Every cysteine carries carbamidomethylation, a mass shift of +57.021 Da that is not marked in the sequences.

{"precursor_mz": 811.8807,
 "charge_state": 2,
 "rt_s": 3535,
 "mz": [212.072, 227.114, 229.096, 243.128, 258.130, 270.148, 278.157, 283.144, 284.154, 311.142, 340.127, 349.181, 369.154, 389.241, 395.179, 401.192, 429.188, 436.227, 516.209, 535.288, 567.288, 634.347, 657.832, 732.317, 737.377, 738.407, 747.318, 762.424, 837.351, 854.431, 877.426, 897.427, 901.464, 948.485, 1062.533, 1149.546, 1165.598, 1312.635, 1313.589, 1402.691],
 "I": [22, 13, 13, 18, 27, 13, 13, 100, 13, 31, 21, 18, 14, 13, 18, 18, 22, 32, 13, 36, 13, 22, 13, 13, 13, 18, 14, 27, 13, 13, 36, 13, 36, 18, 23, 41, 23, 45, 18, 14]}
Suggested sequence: YFYSNADQVVSAMK
ID confidence: 99%
Competing matches: none found
Modifications: none | Formula: C73H107N17O23S | Error: +1.4 ppm
What each peak is: y2 = 278.157, a2 = 283.144, b2 = 311.142, y4 = 436.227, y5 = 535.288, y7 = 762.424, y9 = 948.485, y10 = 1062.533, y11 = 1149.546, y12 = 1312.635

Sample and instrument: Origin (species): Oncorhynchus mykiss. Experimental condition: material: posterior intestinal mucosa; treatment: Yersinia ruckeri biotype 1 (CSF007-82) bath exposure; time: 3 days post exposure; extract: FASP tryptic digest. Digestion: trypsin. The peptides were measured on TripleTOF 5600.